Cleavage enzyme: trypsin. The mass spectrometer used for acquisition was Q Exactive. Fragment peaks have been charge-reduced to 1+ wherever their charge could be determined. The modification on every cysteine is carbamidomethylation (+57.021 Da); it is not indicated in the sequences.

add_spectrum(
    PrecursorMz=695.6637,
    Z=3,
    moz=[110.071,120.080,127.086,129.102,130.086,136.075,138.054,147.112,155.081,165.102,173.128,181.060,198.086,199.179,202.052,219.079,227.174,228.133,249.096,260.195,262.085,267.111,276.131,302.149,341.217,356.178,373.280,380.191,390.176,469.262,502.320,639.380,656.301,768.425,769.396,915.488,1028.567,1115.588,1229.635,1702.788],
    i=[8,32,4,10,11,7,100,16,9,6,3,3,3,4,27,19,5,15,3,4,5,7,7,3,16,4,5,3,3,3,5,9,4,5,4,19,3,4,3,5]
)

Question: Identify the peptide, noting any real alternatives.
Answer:
1) AM[+15.9949]FQNM[+15.9949]TNSLFEHELIK (99%)

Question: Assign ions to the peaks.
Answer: 147.112 = y1; 260.195 = y2; 373.280 = y3; 502.320 = y4; 639.380 = y5; 768.425 = y6; 915.488 = y7; 1028.567 = y8; 1229.635 = y10; 219.079 = b2; 129.102 = y1-18; 130.086 = y1-17; 1702.788 = y14-17; 155.081 = b2-64; 302.149 = b3-64; 380.191 = int(HEL); 390.176 = int(FQN); 110.071 = imm(H); 120.080 = imm(F)